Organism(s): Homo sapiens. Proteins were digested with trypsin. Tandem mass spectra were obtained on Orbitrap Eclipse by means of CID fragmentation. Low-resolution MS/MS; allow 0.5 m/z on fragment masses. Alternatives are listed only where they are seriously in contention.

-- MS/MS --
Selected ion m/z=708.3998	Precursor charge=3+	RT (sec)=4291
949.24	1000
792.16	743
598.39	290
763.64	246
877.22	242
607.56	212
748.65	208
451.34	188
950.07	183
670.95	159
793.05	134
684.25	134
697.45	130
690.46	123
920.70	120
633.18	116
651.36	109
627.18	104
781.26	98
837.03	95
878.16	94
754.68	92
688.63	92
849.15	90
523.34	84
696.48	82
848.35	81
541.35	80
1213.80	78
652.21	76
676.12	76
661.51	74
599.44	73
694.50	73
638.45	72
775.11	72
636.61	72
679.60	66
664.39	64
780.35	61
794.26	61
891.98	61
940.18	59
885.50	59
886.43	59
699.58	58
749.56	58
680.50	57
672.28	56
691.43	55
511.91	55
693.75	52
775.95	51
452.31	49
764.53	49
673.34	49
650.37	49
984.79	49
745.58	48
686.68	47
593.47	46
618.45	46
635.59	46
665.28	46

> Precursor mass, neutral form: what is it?
Mass (neutral) 2122.178 Da, computed as (m/z − 1.00728) × 3.

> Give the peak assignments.
y1 at 451.34; y1 iso1 at 452.31; b6-H2O at 523.34; b6 at 541.35; y2 at 598.39; y2 iso1 at 599.44; y16+++ at 633.18; y9++ at 661.51; y17+++ at 670.95; y3 at 697.45; y11++ at 748.65; b16-H2O++ at 754.68; b16++ at 763.64; y12++ at 792.16; b17++ at 837.03; y13++ at 848.35; y14++ at 877.22; y5 at 885.50; y15++ at 920.70; y16++ at 949.24

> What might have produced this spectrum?
1. ILGSGISSSSVLHGMVFK(tmtpro) - 0.99

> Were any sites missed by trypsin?
None present.

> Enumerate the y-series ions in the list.
y1, y2, y3, y5, y9, y11, y12, y13, y14, y15, y16 and y17.